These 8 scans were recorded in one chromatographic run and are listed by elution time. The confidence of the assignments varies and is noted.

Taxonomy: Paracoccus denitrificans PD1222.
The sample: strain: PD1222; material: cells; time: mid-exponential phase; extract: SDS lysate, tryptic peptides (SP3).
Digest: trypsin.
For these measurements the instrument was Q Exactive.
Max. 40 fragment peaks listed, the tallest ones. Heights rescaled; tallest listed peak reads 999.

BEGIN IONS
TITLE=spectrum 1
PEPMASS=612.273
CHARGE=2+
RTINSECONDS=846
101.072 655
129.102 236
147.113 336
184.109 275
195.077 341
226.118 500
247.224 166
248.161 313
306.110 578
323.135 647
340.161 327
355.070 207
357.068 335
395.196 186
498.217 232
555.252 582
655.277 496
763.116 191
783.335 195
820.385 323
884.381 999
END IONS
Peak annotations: y1 at 147.11, y2 at 248.16, y3 at 395.20, y5 at 655.28, y6 at 783.34, y7 at 884.38, y9^2 at 555.25, b3 at 340.16, y1-H2O at 129.10, y7-CH4SO at 820.39, y8-NH3^2 at 498.22, b2-NH3 at 195.08, b3-NH3 at 323.14, a2 at 184.11, PQ internal at 226.12, immonium Q at 101.07
Peptide call: NPQTQEMM[Oxidation]TK
Assignment confidence: 80%
Next best: NPQTQEM[Oxidation]MTK, 15%
Precursor neutral mass: 1222.531 Da

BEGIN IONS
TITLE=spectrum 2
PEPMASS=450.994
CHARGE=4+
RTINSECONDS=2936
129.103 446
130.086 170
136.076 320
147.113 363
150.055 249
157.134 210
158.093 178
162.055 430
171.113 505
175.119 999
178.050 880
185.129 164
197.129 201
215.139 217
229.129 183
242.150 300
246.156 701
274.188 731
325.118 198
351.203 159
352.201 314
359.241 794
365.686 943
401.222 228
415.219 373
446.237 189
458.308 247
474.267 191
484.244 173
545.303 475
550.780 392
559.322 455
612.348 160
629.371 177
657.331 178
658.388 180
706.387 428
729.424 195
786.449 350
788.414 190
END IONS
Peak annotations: y1 at 175.12, y2 at 246.16, y3 at 359.24, y4 at 458.31, y6 at 629.37, b7^2 at 365.69, b8^2 at 415.22, b11^2 at 550.78, y1-NH3 at 158.09, y2-NH3 at 229.13, y6-NH3 at 612.35, b5-H2O at 484.24, p-H2O^4 at 446.24
Peptide call: HAVGHLDVVDGAGNVIAR with an M+1 precursor
Assignment confidence: 90%
Intensity explained: 39%
Precursor neutral mass: 1799.947 Da (M+1 peak)

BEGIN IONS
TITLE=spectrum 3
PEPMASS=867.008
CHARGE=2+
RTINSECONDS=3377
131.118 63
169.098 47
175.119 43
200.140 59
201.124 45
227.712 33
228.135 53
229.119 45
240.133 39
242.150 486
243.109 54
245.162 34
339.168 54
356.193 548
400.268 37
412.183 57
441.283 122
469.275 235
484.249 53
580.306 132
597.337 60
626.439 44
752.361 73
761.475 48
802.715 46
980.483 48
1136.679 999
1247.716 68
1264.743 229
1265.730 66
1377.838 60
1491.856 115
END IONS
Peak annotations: y3 at 400.27, y5 at 626.44, y10 at 1136.68, y11 at 1264.74, y12 at 1377.84, y13 at 1491.86, b2 at 242.15, b3 at 356.19, b4 at 469.28, b5 at 597.34, y11-NH3 at 1247.72, b3-NH3 at 339.17, b5-NH3 at 580.31, a4 at 441.28, NI-CO internal at 200.14, NI internal at 228.14, QN internal at 243.11, QNIQ internal at 484.25
Peptide call: LQNIQPGDQIILRPK
Assignment confidence: 90%
Intensity explained: 83%
Precursor neutral mass: 1732.001 Da

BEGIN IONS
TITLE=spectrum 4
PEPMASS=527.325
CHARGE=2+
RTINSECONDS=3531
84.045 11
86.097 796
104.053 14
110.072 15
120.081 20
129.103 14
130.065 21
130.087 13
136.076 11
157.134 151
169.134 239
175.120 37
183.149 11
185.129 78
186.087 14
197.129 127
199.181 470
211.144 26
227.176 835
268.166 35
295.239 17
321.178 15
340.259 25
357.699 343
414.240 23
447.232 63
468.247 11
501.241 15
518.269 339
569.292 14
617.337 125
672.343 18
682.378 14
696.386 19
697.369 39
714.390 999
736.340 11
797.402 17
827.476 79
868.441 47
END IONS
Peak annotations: y1 at 175.12, y4 at 447.23, y5 at 518.27, y6 at 617.34, y7 at 714.39, y7^2 at 357.70, y8 at 827.48, y8^2 at 414.24, b2 at 227.18, b3 at 340.26, y5-NH3 at 501.24, y7-H2O at 696.39, y7-NH3 at 697.37, a2 at 199.18, PV-CO internal at 169.13, IP-CO internal at 183.15, GQ internal at 186.09, PV internal at 197.13, IP internal at 211.14, PVA internal at 268.17, immonium Q-NH3 at 84.05, immonium L/I at 86.10
Peptide call: LLIPVAGQSR
Assignment confidence: 99%
Intensity explained: 90%
Precursor neutral mass: 1052.635 Da

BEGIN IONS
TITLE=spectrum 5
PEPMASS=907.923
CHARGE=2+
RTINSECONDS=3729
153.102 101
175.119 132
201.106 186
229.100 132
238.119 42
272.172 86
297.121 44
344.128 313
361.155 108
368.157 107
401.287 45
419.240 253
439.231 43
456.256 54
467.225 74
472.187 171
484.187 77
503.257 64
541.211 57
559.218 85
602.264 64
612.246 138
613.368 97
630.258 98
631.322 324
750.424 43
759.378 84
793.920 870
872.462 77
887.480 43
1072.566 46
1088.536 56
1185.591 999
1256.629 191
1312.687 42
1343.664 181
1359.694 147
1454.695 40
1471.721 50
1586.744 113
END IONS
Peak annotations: y1 at 175.12, y2 at 272.17, y3 at 419.24, y5 at 631.32, y6 at 759.38, y7 at 872.46, y9 at 1088.54, y10 at 1185.59, y11 at 1256.63, y12 at 1343.66, y13 at 1471.72, y14 at 1586.74, b2 at 229.10, b3 at 344.13, b4 at 472.19, b5 at 559.22, b6 at 630.26, y13-NH3 at 1454.70, b5-H2O at 541.21, b6-H2O at 612.25, a2 at 201.11, a6 at 602.26
Peptide call: PMDQSAPSELQPDFPR
Assignment confidence: 99%
Intensity explained: 65%
Precursor neutral mass: 1813.831 Da

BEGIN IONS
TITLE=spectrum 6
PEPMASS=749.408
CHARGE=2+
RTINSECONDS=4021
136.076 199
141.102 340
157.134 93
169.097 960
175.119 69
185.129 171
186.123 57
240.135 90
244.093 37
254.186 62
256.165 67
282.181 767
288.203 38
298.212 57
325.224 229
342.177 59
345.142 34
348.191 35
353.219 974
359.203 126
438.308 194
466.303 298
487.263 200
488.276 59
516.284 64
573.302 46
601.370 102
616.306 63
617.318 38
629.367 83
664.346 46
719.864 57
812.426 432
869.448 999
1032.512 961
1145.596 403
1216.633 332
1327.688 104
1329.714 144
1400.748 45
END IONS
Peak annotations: y1 at 175.12, y3 at 359.20, y5 at 487.26, y6 at 616.31, y8 at 812.43, y9 at 869.45, y10 at 1032.51, y11 at 1145.60, y11^2 at 573.30, y12 at 1216.63, y13 at 1329.71, y14 at 1400.75, b2 at 169.10, b3 at 282.18, b4 at 353.22, b5 at 466.30, b6 at 629.37, y3-NH3 at 342.18, a2 at 141.10, a3 at 254.19, a4 at 325.22, a5 at 438.31, a6 at 601.37, AL-CO internal at 157.13, AL internal at 185.13, ALA internal at 256.17, LAL internal at 298.21, ALY internal at 348.19, immonium Y at 136.08
Peptide call: PALALYGPVEGAPSR
Assignment confidence: 99%
Intensity explained: 93%
Precursor neutral mass: 1496.801 Da

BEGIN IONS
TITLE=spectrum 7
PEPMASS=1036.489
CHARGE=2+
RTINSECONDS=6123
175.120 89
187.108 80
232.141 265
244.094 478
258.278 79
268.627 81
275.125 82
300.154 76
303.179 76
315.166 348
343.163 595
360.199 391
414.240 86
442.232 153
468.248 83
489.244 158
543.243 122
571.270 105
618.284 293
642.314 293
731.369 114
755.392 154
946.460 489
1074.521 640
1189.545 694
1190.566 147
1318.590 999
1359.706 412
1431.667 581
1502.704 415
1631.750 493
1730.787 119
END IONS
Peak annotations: y1 at 175.12, y2 at 232.14, y3 at 303.18, y4 at 360.20, y5 at 489.24, y6 at 618.28, y7 at 731.37, y9 at 946.46, y11 at 1074.52, b3 at 244.09, b4 at 343.16, b5 at 442.23, b6 at 571.27, b7 at 642.31, b8 at 755.39, a4 at 315.17, VEA internal at 300.15
Peptide call: GADVVEALENGASQIEEGAGR
Assignment confidence: 90%
Intensity explained: 51%
Precursor neutral mass: 2070.963 Da

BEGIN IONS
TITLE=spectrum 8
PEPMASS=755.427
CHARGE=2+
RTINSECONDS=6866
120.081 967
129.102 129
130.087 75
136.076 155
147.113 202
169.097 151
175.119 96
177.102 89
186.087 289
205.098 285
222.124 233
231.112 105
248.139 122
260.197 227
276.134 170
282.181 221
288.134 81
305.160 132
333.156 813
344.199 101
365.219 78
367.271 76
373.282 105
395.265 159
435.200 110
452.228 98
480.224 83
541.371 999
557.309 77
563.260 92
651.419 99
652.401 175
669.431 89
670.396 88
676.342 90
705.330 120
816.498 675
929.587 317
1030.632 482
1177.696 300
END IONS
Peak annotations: y1 at 147.11, y2 at 260.20, y3 at 373.28, y5 at 541.37, y6 at 669.43, y7 at 816.50, y8 at 929.59, y9 at 1030.63, y10 at 1177.70, b2 at 205.10, b3 at 333.16, b4 at 480.22, y1-H2O at 129.10, y1-NH3 at 130.09, y6-NH3 at 652.40, b5-H2O at 563.26, b6-H2O at 676.34, a2 at 177.10, a3 at 305.16, a4 at 452.23, PA internal at 169.10, GQ internal at 186.09, QF-CO internal at 248.14, QF internal at 276.13, PAL internal at 282.18, PALL internal at 395.27, immonium F at 120.08
Peptide call: FGQFTIFQPALLK
Assignment confidence: 99%
Intensity explained: 84%
Precursor neutral mass: 1508.839 Da